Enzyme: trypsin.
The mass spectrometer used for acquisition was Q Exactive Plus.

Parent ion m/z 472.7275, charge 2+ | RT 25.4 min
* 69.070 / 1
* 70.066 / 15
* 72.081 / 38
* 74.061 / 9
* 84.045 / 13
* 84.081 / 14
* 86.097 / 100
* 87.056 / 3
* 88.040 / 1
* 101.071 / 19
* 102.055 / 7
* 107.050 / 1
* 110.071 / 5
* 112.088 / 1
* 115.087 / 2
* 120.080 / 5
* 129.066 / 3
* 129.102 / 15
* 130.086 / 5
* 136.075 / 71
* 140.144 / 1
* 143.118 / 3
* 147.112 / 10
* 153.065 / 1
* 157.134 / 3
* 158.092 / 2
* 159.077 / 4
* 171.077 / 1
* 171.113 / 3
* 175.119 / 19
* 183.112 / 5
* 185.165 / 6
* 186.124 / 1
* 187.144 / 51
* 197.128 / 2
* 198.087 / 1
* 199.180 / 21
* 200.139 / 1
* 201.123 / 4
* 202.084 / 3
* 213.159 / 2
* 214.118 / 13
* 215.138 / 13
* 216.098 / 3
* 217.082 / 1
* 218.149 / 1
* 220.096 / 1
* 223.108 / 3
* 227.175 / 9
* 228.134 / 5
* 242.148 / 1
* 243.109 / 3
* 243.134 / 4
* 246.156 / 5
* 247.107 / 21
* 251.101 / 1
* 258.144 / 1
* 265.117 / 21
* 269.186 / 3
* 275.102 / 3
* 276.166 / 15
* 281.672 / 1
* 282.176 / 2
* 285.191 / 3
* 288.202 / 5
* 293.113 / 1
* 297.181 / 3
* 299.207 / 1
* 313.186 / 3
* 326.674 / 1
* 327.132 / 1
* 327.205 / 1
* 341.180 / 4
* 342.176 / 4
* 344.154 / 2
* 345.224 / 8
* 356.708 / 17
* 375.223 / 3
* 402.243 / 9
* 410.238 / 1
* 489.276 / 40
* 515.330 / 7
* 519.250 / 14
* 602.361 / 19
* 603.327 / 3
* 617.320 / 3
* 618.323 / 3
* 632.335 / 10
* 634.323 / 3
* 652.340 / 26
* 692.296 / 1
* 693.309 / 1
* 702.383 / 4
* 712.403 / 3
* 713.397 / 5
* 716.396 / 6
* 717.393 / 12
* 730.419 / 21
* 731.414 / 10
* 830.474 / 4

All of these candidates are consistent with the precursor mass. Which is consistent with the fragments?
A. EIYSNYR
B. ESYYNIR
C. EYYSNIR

C fits best. Compare the matched b and y ions: 2 for A, 4 for B and 7 for C.

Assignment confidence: good
Annotated peaks: E-H2O immonium at 84.045; L/I immonium at 86.097; N immonium at 87.056; a1 at 102.055; R-NH3 immonium at 112.088; Y immonium at 136.075; y1-NH3 at 158.092; y1 at 175.119; a2 at 265.117; b2-H2O at 275.102; y2 at 288.202; b2 at 293.113; y5^2 at 326.674; y3 at 402.243; y4 at 489.276; y5-H2O at 634.323; y5 at 652.340